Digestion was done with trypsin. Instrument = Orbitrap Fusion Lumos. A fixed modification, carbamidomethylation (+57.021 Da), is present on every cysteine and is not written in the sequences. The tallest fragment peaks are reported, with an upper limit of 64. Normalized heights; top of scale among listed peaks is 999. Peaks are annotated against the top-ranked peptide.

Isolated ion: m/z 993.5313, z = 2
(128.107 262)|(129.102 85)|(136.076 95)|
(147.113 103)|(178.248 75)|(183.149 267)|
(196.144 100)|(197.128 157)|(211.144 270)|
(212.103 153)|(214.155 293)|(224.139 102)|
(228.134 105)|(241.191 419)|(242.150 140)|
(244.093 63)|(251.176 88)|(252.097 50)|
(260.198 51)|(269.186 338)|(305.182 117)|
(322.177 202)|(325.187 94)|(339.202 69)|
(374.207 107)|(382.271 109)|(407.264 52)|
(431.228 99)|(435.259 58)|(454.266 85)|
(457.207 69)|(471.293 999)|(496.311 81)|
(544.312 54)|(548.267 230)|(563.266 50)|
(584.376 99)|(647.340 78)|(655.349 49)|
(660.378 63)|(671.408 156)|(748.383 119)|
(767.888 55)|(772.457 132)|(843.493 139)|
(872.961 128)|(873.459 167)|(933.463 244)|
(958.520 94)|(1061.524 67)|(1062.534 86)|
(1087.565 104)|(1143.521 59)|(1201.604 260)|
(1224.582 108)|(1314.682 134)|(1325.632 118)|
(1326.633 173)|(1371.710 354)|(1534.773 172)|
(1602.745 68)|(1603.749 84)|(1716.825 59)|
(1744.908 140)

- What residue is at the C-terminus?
  K, that is, lysine.

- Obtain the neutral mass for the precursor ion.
  Neutral mass: 1985.048 Da; formula: (m/z − 1.00728) × 2.

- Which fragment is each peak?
  y(1)-H2O 129.102, immonium Y 136.076, y(1) 147.113, internal LP-CO 183.149, internal LP 211.144, internal PN 212.103, a(2) 214.155, b(2)-H2O 224.139, internal LN 228.134, b(2) 242.150, internal NE 244.093, y(2) 260.198, b(3)-NH3 322.177, internal LPN 325.187, b(3) 339.202, internal PLY 374.207, internal PLYG 431.228, b(4)-NH3 435.259, y(4)-NH3 454.266, y(4) 471.293, internal PLYGL 544.312, y(5) 584.376, b(6)-NH3 655.349, y(6) 671.408, y(14)++ 767.888, y(7) 772.457, y(8) 843.493, y(16)++ 872.961, y(16)++ iso1 873.459, y(9) 958.520, y(10) 1087.565, y(11) 1201.604, y(12) 1314.682, y(13) 1371.710, y(14) 1534.773, y(16) 1744.908

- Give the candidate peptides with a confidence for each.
  QLPLYGLNEDATSLPNIK - confident, 99%

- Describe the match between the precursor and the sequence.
  Calculated m/z: 993.5308; error: +0.5 ppm.

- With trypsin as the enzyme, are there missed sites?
  No site was missed.

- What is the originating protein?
  Uncharacterized protein (CLI71_02700, A0A2A6EHF2), residues 101 to 118 (not unique: other genes encoding it, 9).

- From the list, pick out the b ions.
  b2 and b3.